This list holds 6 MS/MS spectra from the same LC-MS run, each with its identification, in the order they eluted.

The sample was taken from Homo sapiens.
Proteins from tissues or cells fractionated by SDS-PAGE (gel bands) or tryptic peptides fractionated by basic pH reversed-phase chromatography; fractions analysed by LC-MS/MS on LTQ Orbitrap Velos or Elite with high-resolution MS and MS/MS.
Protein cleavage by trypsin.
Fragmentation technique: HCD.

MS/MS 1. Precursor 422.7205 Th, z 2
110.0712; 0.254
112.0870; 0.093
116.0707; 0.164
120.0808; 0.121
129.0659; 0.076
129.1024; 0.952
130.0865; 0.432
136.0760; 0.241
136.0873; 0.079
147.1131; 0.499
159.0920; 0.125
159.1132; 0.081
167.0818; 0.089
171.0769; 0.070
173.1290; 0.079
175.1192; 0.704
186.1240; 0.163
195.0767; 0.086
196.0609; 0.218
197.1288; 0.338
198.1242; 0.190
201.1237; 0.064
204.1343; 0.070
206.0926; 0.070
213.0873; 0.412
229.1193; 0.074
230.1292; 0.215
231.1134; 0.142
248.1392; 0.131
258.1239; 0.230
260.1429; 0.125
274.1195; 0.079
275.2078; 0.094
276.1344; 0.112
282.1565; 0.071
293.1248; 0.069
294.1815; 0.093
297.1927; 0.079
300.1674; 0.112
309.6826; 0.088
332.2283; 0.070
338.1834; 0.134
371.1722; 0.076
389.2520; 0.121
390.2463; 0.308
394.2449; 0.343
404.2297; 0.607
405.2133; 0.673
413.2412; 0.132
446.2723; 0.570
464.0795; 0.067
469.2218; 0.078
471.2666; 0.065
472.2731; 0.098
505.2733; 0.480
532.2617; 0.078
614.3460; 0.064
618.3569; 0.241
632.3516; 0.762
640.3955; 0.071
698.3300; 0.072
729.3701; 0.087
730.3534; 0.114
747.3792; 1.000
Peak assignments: y1 +K = 147.1131 | y2 +K = 275.2078 | y3 +G = 332.2283 | y4 +G = 389.2520 | y5 +G = 446.2723 | y6 +W = 632.3516 | y7 +N(deam) = 747.3792 | b2 +PN(deam) = 213.0873 | b7 = 698.3300 | y1-H2O = 129.1024 | y1-NH3 = 130.0865 | y7-NH3 = 730.3534 | b2-H2O = 195.0767 | b2-NH3 = 196.0609 | a3 = 371.1722 | int. GGGK = 300.1674 | imm(W) = 159.0920
Interpretation: PN(deam)WGGGKK 99%
Modifications: deamidation on N2
Error: +3.0 ppm
Stretches of unproven order: none

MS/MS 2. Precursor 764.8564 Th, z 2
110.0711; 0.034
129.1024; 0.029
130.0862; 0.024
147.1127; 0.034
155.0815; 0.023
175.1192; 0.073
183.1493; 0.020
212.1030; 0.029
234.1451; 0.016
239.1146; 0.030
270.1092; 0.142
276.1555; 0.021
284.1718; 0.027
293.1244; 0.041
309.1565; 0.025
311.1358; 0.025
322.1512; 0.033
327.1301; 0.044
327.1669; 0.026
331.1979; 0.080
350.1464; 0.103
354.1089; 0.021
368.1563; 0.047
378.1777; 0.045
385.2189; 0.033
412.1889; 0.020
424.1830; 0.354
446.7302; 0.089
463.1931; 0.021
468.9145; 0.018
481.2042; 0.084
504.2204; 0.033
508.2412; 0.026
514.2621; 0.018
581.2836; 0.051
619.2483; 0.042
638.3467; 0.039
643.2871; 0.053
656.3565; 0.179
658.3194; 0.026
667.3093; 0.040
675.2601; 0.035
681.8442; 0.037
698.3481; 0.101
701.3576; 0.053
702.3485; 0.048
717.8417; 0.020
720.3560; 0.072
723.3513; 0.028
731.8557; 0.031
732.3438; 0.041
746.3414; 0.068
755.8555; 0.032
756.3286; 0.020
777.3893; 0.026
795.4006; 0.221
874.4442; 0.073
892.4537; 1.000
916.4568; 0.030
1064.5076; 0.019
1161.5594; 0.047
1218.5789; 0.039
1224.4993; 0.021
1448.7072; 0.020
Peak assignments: y1 +K = 147.1127 | y2 +H = 284.1718 | y3 +T = 385.2189 | y4 +E = 514.2621 | y6 +PS = 698.3481 | y7 +P = 795.4006 | y8 +P = 892.4537 | y8++ = 446.7302 | y10 +GD = 1064.5076 | y11 +P = 1161.5594 | y11++ = 581.2836 | y12 +G = 1218.5789 | y13++ +P = 658.3194 | b4 = 311.1358 | b5 +G = 368.1563 | y1-H2O = 129.1024 | y1-NH3 = 130.0862 | y7-H2O = 777.3893 | y8-H2O = 874.4442 | b4-H2O = 293.1244 | b5-H2O = 350.1464 | b7-H2O = 504.2204 | b8-H2O = 619.2483 | parent-H2O++ = 755.8555 | int. GP = 155.0815 | int. GGP = 212.1030 | int. TH = 239.1146 | int. PGD = 270.1092 | int. GPGP = 309.1565 | int. GPGD = 327.1301 | int. PGPGD = 424.1830 | int. PPPSE = 508.2412 | imm(H) = 110.0711
Interpretation: (ac)-GGGPGPGDPPPSETHK 99%
Modifications: acetylation on the N-terminus
Error: +1.9 ppm
Stretches of unproven order: G1-G3, G7-D8, P11-S12

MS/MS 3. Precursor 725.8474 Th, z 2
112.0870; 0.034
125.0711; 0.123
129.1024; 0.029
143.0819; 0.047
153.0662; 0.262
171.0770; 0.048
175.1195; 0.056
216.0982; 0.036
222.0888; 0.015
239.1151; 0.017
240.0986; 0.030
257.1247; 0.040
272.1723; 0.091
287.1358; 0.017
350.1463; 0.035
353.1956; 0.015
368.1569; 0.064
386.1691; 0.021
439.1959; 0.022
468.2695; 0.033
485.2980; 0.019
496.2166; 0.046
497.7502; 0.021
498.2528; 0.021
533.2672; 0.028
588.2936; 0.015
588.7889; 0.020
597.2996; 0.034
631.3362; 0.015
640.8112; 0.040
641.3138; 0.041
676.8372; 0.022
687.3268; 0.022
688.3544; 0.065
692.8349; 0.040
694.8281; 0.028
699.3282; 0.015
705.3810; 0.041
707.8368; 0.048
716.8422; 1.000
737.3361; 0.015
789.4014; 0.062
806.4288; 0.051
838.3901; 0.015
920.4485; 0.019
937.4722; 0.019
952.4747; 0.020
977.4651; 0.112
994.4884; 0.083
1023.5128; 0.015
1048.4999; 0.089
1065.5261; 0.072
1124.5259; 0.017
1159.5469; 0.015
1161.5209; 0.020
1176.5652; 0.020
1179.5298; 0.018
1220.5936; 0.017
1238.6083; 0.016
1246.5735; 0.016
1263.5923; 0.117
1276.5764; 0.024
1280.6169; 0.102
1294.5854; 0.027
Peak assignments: y1 +R = 175.1195 | y2 +P = 272.1723 | y4 +GR = 485.2980 | y6 +GY = 705.3810 | y7 +T = 806.4288 | y8 +M = 937.4722 | y9 +G = 994.4884 | y9++ = 497.7502 | y10 +A = 1065.5261 | y10++ = 533.2672 | y11++ +Q = 597.2996 | y12 +S = 1280.6169 | y12++ = 640.8112 | b2 +(ac)-GA = 171.0770 | b4 +SQ = 386.1691 | b12 = 1179.5298 | b13 +P = 1276.5764 | y4-NH3 = 468.2695 | y5-NH3 = 631.3362 | y6-NH3 = 688.3544 | y7-NH3 = 789.4014 | y8-NH3 = 920.4485 | y9-NH3 = 977.4651 | y10-NH3 = 1048.4999 | y11-NH3 = 1176.5652 | y11-H2O++ = 588.2936 | y11-NH3++ = 588.7889 | y12-NH3 = 1263.5923 | b2-H2O = 153.0662 | b3-H2O = 240.0986 | b4-H2O = 368.1569 | b5-H2O = 439.1959 | b6-H2O = 496.2166 | b12-H2O = 1161.5209 | a2 = 143.0819 | parent-H2O++ = 716.8422 | int. SQ = 216.0982 | int. QAG = 257.1247 | int. ASQ = 287.1358 | imm(R-NH3) = 112.0870 | y9++ iso1 = 498.2528 | y12++ iso1 = 641.3138
Interpretation: (ac)-GASQAGMTGYGRPR 99%
Modifications: acetylation on the N-terminus
Error: +1.3 ppm
Stretches of unproven order: G1-A2, G9-Y10, G11-R12

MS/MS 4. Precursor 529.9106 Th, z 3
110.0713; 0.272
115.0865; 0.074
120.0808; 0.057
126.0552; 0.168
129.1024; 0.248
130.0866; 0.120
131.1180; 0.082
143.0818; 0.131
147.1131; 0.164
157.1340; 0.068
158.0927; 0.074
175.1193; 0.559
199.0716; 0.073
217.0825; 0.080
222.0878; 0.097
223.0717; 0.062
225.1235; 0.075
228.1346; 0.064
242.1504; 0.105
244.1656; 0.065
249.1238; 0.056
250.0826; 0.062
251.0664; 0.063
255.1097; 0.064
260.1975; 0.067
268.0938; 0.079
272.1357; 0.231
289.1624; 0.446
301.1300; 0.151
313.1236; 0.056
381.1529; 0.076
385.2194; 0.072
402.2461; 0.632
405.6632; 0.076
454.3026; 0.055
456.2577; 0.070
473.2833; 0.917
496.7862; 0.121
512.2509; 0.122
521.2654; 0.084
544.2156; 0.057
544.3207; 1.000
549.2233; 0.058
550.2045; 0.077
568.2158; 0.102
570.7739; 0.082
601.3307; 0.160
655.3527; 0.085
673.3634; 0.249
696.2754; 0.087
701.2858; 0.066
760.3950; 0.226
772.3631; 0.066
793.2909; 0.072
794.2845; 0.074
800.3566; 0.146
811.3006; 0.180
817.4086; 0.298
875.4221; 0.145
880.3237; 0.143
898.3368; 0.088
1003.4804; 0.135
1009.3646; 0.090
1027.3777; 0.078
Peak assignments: y1 +R = 175.1193 | y2 +N = 289.1624 | y3 +I = 402.2461 | y4 +A = 473.2833 | y5 +A = 544.3207 | y6 +E = 673.3634 | y7 +S = 760.3950 | y8 +D = 875.4221 | y9 +Q = 1003.4804 | y10++ +H = 570.7739 | y1-NH3 = 158.0927 | y2-NH3 = 272.1357 | y3-NH3 = 385.2194 | y4-NH3 = 456.2577 | y6-H2O = 655.3527 | b2-NH3 = 268.0938 | b4-NH3 = 568.2158 | b5-NH3 = 696.2754 | b6-NH3 = 811.3006 | b6-H2O++ = 405.6632 | b7-NH3 = 898.3368 | b8-NH3 = 1027.3777 | b9-H2O++ = 549.2233 | a1 = 143.0818 | int. SE-H2O = 199.0716 | int. SE = 217.0825 | int. IN = 228.1346 | int. YH = 301.1300 | int. HQD = 381.1529 | int. YHQD = 544.2156 | imm(H) = 110.0713
Interpretation: (ac)-QNYHQDSEAAINR 99%
Modifications: acetylation on the N-terminus
Error: +1.7 ppm
Stretches of unproven order: Q1-Y3

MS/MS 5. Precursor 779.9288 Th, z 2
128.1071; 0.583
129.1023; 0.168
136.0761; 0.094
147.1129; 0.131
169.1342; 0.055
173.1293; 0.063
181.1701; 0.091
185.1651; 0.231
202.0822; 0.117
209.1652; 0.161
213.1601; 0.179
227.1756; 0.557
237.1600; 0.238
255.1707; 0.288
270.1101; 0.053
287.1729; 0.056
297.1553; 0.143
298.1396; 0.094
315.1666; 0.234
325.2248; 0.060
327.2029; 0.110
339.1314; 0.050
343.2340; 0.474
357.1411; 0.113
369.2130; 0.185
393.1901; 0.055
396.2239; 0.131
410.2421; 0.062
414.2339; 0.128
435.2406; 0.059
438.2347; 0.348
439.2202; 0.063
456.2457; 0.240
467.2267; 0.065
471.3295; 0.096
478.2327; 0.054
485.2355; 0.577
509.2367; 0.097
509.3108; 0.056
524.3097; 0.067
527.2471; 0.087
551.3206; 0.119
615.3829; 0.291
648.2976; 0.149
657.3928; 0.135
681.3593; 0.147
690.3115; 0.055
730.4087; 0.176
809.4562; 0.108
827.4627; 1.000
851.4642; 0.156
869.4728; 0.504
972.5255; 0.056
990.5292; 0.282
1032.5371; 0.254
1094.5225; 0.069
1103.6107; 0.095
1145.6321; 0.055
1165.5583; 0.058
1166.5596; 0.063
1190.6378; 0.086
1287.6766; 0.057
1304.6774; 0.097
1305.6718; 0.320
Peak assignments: y1 +K = 147.1129 | y3 +PV = 343.2340 | y4 +K = 471.3295 | y6 +GS = 615.3829 | y7 +D = 730.4087 | y8 +P = 827.4627 | y8++ = 414.2339 | y9 +Y = 990.5292 | y10 +L = 1103.6107 | y11 +S = 1190.6378 | y12 +N = 1304.6774 | b2 +(ac)-LV = 255.1707 | b3 +N = 369.2130 | b4 +S = 456.2457 | y1-H2O = 129.1023 | y3-H2O = 325.2248 | y8-H2O = 809.4562 | b2-H2O = 237.1600 | b4-H2O = 438.2347 | b4-NH3 = 439.2202 | b5-H2O = 551.3206 | a1 = 128.1071 | a2 = 227.1756 | int. NS = 202.0822 | int. PDG = 270.1101 | int. NSL-H2O = 297.1553 | int. NSL = 315.1666 | int. PDGS = 357.1411 | int. NSLY = 478.2327 | int. PDGSK = 485.2355 | imm(Y) = 136.0761
Interpretation: (ac)-LVNSLYPDGSKPVK 99%
Modifications: acetylation on the N-terminus
Error: +1.8 ppm
Stretches of unproven order: L1-V2, G9-S10, P12-V13

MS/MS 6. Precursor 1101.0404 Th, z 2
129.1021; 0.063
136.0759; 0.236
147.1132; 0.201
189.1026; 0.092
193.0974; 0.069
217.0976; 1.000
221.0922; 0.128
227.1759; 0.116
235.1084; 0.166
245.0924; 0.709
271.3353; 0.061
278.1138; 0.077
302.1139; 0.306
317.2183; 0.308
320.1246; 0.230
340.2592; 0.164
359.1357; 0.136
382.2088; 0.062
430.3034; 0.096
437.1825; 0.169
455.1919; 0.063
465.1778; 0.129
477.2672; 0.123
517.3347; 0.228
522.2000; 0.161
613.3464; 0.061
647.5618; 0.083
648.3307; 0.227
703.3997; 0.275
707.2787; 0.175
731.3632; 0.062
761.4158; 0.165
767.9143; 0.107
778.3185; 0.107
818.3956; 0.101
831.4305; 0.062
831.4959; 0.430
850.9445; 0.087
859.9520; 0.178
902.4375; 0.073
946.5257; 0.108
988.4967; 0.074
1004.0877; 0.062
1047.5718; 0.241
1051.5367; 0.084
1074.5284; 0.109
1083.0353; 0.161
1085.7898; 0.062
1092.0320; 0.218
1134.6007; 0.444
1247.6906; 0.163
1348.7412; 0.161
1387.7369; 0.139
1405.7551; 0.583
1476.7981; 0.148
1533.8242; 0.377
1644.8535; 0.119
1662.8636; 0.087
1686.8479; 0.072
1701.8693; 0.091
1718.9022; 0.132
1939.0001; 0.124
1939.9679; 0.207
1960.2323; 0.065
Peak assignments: y1 +K = 147.1132 | y3 +GI = 317.2183 | y4 +L = 430.3034 | y5 +S = 517.3347 | y7 +GE = 703.3997 | y8 +K = 831.4959 | y9 +D = 946.5257 | y10 +T = 1047.5718 | y11 +S = 1134.6007 | y12 +L = 1247.6906 | y13 +T = 1348.7412 | y14 +G = 1405.7551 | y15 +A = 1476.7981 | y16 +G = 1533.8242 | y17++ +Q = 831.4305 | y18 +G = 1718.9022 | y18++ = 859.9520 | y20 +GY = 1939.0001 | y21++ +Y = 1051.5367 | b3 +(ac)-GYG = 320.1246 | y1-H2O = 129.1021 | y14-H2O = 1387.7369 | y17-NH3 = 1644.8535 | y18-NH3 = 1701.8693 | y18-H2O++ = 850.9445 | b2-H2O = 245.0924 | b3-H2O = 302.1139 | b4-H2O = 465.1778 | b5-H2O = 522.2000 | b7-H2O = 707.2787 | b8-H2O = 778.3185 | a2 = 235.1084 | parent-H2O++ = 1092.0320 | int. YG-CO = 193.0974 | int. YG = 221.0922 | int. GYG = 278.1138 | imm(Y) = 136.0759
Interpretation: (ac)-GYGYGQGAGTLSTDKGESLGIK 99%
Modifications: acetylation on the N-terminus
Error: +0.7 ppm
Stretches of unproven order: G16-E17, G20-I21